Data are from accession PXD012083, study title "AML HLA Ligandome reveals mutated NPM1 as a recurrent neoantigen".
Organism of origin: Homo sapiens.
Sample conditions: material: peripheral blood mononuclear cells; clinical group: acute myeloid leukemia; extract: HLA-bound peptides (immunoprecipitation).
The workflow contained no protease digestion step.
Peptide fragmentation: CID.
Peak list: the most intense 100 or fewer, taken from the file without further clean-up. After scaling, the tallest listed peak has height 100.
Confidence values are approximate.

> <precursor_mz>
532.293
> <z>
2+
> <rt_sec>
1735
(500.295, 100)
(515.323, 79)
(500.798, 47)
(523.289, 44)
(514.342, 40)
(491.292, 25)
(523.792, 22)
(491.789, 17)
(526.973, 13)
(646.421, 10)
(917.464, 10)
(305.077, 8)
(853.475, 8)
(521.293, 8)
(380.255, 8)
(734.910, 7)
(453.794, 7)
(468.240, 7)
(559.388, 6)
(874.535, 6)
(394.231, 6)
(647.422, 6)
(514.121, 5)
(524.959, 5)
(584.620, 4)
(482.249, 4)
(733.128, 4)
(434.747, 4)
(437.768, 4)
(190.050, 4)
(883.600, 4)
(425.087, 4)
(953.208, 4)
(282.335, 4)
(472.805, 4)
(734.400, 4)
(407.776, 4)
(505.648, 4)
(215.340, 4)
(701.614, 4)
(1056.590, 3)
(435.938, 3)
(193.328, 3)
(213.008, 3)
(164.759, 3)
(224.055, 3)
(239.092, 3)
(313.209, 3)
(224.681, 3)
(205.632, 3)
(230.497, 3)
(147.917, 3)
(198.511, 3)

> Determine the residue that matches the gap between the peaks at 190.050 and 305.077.
Subtraction gives 115.027, which matches the residue mass of aspartate (D) (115.027).

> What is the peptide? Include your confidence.
[+42.0106]-M[+15.9949]DLSGVKKK
Confidence: very high, 99%

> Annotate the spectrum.
500.295,precursor-CH4SO 2+
500.798,precursor-CH4SO 2+ iso1
523.289,precursor-H2O 2+
523.792,precursor-H2O 2+ iso1
646.421,y6
917.464,b8
305.077,b2
853.475,b8-CH4SO
380.255,y7 2+
559.388,y5
874.535,y8
647.422,y6 iso1
437.768,y8 2+
190.050,b1

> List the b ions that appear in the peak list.
b1, b2 and b8.

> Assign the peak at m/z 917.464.
m/z 917.464 is identified as b8, representing the first 8 residues (MDLSGVKK), charge 1+.

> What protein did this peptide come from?
RNA-binding protein with serine-rich domain 1 (RNPS1, Q15287), residues 1 to 9.